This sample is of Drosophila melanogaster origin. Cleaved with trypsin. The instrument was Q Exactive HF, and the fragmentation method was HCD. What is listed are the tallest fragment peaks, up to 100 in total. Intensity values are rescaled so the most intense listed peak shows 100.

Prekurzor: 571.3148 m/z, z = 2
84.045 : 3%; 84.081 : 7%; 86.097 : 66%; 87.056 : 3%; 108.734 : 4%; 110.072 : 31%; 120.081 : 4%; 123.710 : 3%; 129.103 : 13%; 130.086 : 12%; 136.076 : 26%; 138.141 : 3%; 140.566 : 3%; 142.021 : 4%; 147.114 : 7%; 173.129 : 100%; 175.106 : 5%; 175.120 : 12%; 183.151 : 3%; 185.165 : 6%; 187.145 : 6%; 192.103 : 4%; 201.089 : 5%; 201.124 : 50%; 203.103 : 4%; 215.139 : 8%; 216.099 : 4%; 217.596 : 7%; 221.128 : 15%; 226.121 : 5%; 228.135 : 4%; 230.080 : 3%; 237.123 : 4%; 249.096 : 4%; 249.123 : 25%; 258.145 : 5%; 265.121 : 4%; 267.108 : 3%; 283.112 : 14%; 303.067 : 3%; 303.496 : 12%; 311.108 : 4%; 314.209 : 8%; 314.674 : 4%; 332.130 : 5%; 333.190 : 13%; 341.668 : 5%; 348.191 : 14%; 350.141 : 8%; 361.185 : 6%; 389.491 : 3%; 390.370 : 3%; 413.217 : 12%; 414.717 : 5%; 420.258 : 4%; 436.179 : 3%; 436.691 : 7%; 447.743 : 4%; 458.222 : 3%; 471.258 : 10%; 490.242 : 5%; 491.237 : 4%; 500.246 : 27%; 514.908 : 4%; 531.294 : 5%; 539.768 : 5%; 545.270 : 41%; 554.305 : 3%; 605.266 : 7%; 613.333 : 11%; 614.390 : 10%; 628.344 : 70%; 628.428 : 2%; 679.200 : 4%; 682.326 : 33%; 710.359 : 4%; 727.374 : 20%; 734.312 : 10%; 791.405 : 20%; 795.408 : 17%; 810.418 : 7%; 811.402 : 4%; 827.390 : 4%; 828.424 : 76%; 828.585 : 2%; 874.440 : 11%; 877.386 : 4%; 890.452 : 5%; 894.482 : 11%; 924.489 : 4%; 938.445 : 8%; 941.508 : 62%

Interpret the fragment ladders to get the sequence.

Neutral mass 1140.615 Da (precursor m/z 571.3148, 2+).

We read the y series from the C-terminus, starting from water plus a proton (19.018):
y1 147.114: +128.096 = K
y3 413.217: +266.103 = a mass that would fit E + H
y4 500.246: +87.029 = S
y5 613.333: +113.087 = L/I
y6 727.374: +114.041 = N
y7 828.424: +101.050 = T
y8 941.508: +113.084 = L/I
From the end of the y ladder to the whole peptide (MH+): 200.11 = a mass that would fit L/I + S, or T + V

Here is the b series, read from the N-terminus and starting from a proton (1.007):
b2 201.124: +200.117 = a mass that would fit L/I + S, or T + V
b3 314.209: +113.085 = L/I

Putting the steps together: [gap 200.117]LTNLS[gap 266.103]K. This is not a full sequence. Mass does not tell L from I, so L stands for either.

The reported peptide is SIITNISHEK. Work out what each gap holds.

The gap of 200.117 is SI, calculated 200.116.
The gap of 266.103 is HE, calculated 266.102.
Total: 1140.614 Da calculated, 1140.615 Da from the precursor.

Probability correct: 99%
Labelled peaks:
173.129 a2
828.424 y7
86.097 L/I immonium
941.508 y8
201.124 b2
110.072 H immonium
500.246 y4
727.374 y6
129.103 y1-H2O
413.217 y3
130.086 y1-NH3
613.333 y5
471.258 y8^2
215.139 internal-IT
314.209 b3
810.418 y7-H2O
147.114 y1
84.081 K-NH3 immonium
187.145 internal-IT-CO
414.717 y7^2
258.145 y2-H2O
924.489 y8-NH3
228.135 internal-NI
811.402 y7-NH3
216.099 internal-TN
84.045 E-H2O immonium
267.108 internal-HE
87.056 N immonium
Probable second peptide in the scan: TFVIHPDTGR (2+), giving y1 175.120, b2 249.123, y3 333.190, b3 348.191, y5 545.270, y6 682.326, y7 795.408, y8 894.482